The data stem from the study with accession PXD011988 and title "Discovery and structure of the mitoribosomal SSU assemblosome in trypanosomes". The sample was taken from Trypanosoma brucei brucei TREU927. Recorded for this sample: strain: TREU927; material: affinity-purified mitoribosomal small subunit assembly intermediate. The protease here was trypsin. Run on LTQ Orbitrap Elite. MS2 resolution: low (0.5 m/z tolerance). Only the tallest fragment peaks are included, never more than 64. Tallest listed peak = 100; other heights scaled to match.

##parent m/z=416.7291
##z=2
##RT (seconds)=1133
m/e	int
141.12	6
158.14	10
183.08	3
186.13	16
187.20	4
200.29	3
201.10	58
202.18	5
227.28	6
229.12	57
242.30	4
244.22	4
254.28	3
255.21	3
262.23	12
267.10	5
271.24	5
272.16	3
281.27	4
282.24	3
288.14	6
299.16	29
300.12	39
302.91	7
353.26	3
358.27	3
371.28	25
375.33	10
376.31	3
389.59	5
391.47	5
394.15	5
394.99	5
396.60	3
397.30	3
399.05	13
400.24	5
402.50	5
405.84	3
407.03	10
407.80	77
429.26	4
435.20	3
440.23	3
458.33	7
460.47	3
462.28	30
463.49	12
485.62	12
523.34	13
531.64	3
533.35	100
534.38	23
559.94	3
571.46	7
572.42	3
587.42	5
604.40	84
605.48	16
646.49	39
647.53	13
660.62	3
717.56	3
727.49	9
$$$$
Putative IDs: {"DLAASLSR": "99%"}
Molecular formula: C34H61N11O13; Monoisotopic mass: 831.4450 Da; Error: -1.7 ppm; Bond coverage: 6 of 7; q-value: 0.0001; Protein: AAA+ ATPase domain-containing protein (Tb06.2N9.620, Q584X8); Protein positions: 205-212; Observed mass: 831.444 Da; Order not shown by the fragments: S7-R8
Peaks accounted for: 262.23 -> y2; 375.33 -> y3; 462.28 -> y4; 533.35 -> y5; 604.40 -> y6; 717.56 -> y7; 229.12 -> b2; 300.12 -> b3; 371.28 -> b4; 458.33 -> b5; 571.46 -> b6; 158.14 -> y1-NH3; 244.22 -> y2-H2O; 358.27 -> y3-NH3; 353.26 -> b4-H2O; 440.23 -> b5-H2O; 201.10 -> a2; 407.80 -> parent-H2O(2+); 376.31 -> y3+i; 534.38 -> y5+i; 572.42 -> b6+i; 605.48 -> y6+i